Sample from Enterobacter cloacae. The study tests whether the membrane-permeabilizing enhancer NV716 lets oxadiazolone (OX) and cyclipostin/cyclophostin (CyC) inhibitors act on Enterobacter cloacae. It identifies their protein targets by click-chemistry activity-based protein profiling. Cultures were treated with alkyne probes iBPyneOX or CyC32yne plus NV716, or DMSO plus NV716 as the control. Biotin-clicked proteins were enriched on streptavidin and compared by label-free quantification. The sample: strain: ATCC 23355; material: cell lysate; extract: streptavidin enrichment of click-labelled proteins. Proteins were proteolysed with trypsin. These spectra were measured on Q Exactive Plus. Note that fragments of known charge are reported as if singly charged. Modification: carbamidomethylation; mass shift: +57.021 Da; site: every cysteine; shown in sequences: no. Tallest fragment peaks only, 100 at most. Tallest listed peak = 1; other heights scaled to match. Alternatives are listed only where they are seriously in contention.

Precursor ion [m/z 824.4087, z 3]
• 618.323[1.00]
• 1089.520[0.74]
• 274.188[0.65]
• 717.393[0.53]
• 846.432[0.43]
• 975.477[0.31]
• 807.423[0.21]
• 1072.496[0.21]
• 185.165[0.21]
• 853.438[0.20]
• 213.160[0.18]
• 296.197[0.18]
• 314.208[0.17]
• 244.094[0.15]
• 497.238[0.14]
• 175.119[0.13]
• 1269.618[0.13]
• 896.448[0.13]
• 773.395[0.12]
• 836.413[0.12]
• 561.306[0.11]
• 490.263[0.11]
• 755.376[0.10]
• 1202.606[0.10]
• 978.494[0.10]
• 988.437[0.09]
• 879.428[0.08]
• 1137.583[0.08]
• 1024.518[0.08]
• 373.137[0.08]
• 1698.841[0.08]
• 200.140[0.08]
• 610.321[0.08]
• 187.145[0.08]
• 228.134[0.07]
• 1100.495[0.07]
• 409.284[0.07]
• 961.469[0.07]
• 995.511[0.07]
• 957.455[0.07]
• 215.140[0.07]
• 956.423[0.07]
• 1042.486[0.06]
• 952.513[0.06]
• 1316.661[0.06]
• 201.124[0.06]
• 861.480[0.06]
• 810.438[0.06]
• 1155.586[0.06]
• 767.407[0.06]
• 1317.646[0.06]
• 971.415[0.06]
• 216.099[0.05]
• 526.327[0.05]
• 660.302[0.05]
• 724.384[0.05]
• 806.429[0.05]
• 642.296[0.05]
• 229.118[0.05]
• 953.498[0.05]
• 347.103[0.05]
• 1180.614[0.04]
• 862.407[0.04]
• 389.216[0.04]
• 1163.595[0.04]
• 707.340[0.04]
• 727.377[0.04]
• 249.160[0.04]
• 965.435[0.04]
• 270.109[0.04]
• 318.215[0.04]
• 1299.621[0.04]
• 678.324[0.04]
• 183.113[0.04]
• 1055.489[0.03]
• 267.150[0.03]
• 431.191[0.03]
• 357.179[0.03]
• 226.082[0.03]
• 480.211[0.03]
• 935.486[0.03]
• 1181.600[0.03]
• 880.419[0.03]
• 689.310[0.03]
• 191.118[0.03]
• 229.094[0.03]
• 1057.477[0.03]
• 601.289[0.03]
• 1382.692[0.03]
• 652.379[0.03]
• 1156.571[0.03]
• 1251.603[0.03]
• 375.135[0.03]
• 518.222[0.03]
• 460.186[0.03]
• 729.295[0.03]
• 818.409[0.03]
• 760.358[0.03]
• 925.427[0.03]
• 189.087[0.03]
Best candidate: VITIGCEPDGLNINEEVGATDVR
Posterior probability: 99%
Not ruled out: none in contention
PTMs: only the fixed ones | Mass error: +1.3 ppm | Backbone bonds with an ion: 15 of 22 | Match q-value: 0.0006 | Protein: Phosphoglucosamine mutase (glmM, A0ABD0BQR3) | Protein positions: 201-223 | Taxon: Enterobacter cloacae | Observed mass: 2470.204 Da
Fragment matches: {"175.119": "y(1)", "185.165": "a(2)", "187.145": "internal IT-CO", "200.140": "internal LN-CO", "201.124": "internal EV-CO", "213.160": "b(2)", "215.140": "internal IT", "216.099": "internal NE-CO", "226.082": "internal NE-H2O", "228.134": "internal LN", "229.118": "internal EV", "244.094": "internal NE", "270.109": "internal PDG", "274.188": "y(2)", "296.197": "b(3)-H2O", "314.208": "b(3)", "347.103": "internal GCE", "357.179": "internal INE", "373.137": "internal NEE", "389.216": "y(3)", "409.284": "b(4)-H2O", "460.186": "internal IGCE", "490.263": "y(4)", "497.238": "internal PDGLN", "561.306": "y(5)", "610.321": "internal PDGLNI", "618.323": "y(6)", "717.393": "y(7)", "755.376": "b(7)-H2O", "773.395": "b(7)", "818.409": "p-H2O(3+)", "846.432": "y(8)", "975.477": "y(9)", "1042.486": "b(10)", "1072.496": "y(10)-NH3", "1089.520": "y(10)", "1202.606": "y(11)", "1251.603": "b(12)-H2O", "1269.618": "b(12)", "1299.621": "y(12)-NH3", "1382.692": "b(13)", "1698.841": "y(16)"}